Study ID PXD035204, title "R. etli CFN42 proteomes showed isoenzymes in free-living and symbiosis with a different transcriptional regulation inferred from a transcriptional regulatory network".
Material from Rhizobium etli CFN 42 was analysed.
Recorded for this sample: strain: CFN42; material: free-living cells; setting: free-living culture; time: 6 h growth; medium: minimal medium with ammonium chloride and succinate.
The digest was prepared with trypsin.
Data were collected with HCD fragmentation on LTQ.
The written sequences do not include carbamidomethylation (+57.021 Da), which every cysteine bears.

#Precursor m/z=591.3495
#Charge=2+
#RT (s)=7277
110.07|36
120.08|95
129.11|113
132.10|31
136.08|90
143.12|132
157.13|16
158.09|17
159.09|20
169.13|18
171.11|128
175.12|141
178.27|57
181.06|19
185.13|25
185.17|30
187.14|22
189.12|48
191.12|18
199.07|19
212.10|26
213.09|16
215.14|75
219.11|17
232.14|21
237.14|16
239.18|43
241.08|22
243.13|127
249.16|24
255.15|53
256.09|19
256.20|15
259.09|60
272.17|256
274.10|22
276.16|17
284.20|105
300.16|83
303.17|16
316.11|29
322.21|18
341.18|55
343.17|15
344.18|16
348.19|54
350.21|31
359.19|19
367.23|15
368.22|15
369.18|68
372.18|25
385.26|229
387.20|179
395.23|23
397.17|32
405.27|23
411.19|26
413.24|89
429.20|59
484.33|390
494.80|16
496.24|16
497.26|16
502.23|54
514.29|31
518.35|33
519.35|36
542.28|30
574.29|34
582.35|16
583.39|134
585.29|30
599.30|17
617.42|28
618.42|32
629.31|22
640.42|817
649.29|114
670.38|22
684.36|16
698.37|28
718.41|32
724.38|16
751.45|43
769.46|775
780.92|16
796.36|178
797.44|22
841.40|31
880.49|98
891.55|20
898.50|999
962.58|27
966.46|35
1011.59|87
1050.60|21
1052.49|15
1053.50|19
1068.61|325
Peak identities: {"175.12": "y1+", "272.17": "y2+", "385.26": "y3+", "484.33": "y4+", "583.39": "y5+", "640.42": "y6+", "769.46": "y7+", "898.50": "y8+", "1011.59": "y9+", "1068.61": "y10+", "171.11": "b2+", "284.20": "b3+", "413.24": "b4+", "542.28": "b5+", "599.30": "b6+", "698.37": "b7+", "797.44": "b8+", "158.09": "y1-NH3+", "255.15": "y2-NH3+", "751.45": "y7-H2O+", "880.49": "y8-H2O+", "1050.60": "y10-H2O+", "395.23": "b4-H2O+", "143.12": "a2+", "256.20": "a3+", "514.29": "a5+", "670.38": "a7+", "582.35": "precursor-H2O++", "215.14": "internal IE-CO", "241.08": "internal EE-H2O", "243.13": "internal IE", "259.09": "internal EE", "300.16": "internal GIE", "316.11": "internal EEG", "372.18": "internal IEE", "429.20": "internal GIEE"}
Top candidate: LGIEEGVVLPR
Match probability: 0.99
Formula: C53H92N14O16; Precursor mass error: +2.4 ppm; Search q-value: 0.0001; From protein: Phosphoribosylaminoimidazole-succinocarboxamide synthase (purC-1, A0AAN1BFX8); Location: 105-115; Species: Rhizobium etli; Neutral mass: 1180.684 Da; Order not shown by the fragments: none